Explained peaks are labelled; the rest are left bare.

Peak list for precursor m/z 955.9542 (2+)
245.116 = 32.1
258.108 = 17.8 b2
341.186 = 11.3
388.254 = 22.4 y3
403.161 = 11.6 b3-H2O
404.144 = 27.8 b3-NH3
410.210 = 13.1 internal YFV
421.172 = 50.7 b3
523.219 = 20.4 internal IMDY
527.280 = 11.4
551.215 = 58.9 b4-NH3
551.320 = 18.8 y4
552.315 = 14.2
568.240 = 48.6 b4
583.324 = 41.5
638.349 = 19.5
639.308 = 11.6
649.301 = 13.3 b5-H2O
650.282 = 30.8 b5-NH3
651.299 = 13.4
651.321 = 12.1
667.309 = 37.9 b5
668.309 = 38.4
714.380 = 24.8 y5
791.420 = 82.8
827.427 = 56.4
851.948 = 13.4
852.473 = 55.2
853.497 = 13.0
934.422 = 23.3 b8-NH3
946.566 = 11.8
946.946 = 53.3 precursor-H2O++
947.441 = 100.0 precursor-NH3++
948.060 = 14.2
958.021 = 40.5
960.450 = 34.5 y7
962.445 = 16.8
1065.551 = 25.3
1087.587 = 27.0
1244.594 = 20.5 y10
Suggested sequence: QEYFVGNIMDYYIQK 99%
Formula: C89H127N19O26S; Precursor error: +0.9 ppm; Cleavages seen: 8 of 14; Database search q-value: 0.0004; Neutral mass: 1909.894 Da

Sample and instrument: Sample from Phocaeicola dorei CL02T00C15. enzyme=trypsin. Acquisition was done on timsTOF Pro.